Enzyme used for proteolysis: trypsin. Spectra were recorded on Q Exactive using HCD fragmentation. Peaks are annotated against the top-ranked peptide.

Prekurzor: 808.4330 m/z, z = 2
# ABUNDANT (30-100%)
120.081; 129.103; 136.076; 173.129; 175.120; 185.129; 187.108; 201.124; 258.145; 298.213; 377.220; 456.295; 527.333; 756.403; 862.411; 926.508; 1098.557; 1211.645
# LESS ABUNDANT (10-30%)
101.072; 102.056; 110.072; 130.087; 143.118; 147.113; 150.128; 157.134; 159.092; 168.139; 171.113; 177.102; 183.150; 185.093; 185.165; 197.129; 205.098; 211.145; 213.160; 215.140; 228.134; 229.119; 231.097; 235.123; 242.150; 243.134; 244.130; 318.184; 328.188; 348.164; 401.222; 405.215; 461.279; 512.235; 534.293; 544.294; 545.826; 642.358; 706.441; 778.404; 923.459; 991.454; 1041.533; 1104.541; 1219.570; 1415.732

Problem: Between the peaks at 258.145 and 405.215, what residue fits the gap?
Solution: The two peaks differ by 147.070; this matches phenylalanine (F), residue mass 147.068.

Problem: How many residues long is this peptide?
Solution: It contains 16 residues.

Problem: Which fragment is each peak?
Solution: 175.120: y(1); 456.295: y(4); 527.333: y(5); 642.358: y(6); 756.403: y(7); 926.508: y(9); 1041.533: y(10); 1098.557: y(11); 1211.645: y(12); 1415.732: y(14); 201.124: b(2); 258.145: b(3); 405.215: b(4); 173.129: a(2); 377.220: a(4); 318.184: internal-GFL; 120.081: imm(F)

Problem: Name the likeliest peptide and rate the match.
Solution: {"TVGFLGDGINDAPALR": "very high"}

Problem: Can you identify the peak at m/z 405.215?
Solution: The ion b(4) accounts for m/z 405.215: the first 4 residues (TVGF), charge 1+.